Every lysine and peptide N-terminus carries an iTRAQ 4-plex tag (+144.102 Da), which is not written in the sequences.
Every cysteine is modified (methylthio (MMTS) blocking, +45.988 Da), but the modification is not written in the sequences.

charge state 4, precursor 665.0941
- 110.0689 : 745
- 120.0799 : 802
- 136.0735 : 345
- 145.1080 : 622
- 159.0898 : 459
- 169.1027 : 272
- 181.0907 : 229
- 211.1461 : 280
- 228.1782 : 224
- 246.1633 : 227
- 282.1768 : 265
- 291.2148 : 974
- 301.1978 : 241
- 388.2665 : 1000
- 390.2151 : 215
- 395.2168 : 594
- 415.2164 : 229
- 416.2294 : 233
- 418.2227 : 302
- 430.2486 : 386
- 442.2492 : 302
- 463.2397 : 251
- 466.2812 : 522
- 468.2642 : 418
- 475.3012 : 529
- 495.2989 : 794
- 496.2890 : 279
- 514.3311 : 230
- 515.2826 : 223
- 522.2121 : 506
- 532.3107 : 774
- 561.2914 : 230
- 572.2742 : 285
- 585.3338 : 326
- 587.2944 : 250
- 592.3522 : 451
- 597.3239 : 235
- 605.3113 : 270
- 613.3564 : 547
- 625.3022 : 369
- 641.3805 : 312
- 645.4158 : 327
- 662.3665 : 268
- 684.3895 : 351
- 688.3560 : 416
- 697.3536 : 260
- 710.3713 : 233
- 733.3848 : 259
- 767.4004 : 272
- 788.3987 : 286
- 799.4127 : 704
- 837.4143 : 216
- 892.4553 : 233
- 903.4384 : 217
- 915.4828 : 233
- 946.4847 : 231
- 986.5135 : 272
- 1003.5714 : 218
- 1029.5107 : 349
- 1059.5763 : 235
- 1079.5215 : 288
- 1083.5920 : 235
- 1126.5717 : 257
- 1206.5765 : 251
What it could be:
1) HLAFADFTLPLAHGETMWSPK (confidence 90%)
Modified residues: only the fixed ones | Calculated monoisotopic mass: 2656.3715 Da | Mass error: -9.1 ppm | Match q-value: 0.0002 | Species: Acidithiobacillus ferrooxidans
Ions assigned: 110.0689 imm H, 120.0799 imm F, 145.1080 whole tag, 159.0898 imm W, 291.2148 y1, 388.2665 y2, 466.2812 b3, 475.3012 y3, 613.3564 b4, 684.3895 b5, 799.4127 b6, 946.4847 b7, 1029.5107 b8-H2O, 1079.5215 y8, 1126.5717 b19-H2O(2+)

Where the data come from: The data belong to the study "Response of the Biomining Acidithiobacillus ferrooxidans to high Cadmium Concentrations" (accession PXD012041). Source species: Acidithiobacillus ferrooxidans ATCC 53993. Peptides were produced with trypsin as the protease. Acquisition instrument: TripleTOF 5600.